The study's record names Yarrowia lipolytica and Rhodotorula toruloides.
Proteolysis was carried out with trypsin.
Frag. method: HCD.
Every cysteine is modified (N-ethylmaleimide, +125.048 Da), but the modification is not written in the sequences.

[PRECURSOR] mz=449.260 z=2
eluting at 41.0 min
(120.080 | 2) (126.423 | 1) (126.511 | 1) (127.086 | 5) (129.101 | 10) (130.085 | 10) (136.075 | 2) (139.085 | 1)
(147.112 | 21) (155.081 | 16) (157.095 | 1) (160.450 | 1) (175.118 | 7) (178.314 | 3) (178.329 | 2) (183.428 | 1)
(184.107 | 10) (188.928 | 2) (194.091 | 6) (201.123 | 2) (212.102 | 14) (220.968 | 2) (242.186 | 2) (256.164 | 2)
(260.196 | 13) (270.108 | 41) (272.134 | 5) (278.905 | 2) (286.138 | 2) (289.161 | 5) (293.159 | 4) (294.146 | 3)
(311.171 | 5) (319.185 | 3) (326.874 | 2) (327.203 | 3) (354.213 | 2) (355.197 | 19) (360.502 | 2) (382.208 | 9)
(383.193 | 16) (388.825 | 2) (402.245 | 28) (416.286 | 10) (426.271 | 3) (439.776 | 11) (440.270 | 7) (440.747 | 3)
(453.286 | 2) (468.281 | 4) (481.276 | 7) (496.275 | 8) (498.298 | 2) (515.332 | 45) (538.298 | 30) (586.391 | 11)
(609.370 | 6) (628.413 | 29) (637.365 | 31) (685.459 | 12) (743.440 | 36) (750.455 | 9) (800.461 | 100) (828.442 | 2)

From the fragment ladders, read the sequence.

Charge 2+ and m/z 449.260 put the neutral mass of the precursor at 896.505 Da.

Here is the y series, read from the C-terminus and starting from water plus a proton (19.018):
y1 175.118: +156.100 = R
y2 289.161: +114.043 = N
y3 402.245: +113.084 = L/I
y4 515.332: +113.087 = L/I
y5 628.413: +113.081 = L/I
y6 743.440: +115.027 = D
y7 800.461: +57.021 = G
Whole peptide (MH+) minus the last y ion: 97.05 = P

Here is the b series, read from the N-terminus and starting from a proton (1.007):
b2 155.081: +154.074 = a gap that may be G + P (this step gives no order)
b3 270.108: +115.027 = D
b4 383.193: +113.085 = L/I
b5 496.275: +113.082 = L/I
From the final b ion to the full peptide (MH+, water subtracted): 383.23 = a gap that this step does not resolve

The matched sequence, PGDILINR, has a theoretical mass of 896.508 Da. The steps do not tell L from I, so the letters chosen there are not shown by the ladders.

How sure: 99%
Peaks accounted for:
127.09	a2
155.08	b2
175.12	y1
270.11	b3
272.13	y2-NH3
286.14	int(GDI)
289.16	y2
355.20	a4
383.19	b4
402.25	y3
440.75	precursor-NH3 2+
468.28	a5
496.28	b5
498.30	y4-NH3
515.33	y4
628.41	y5
743.44	y6
800.46	y7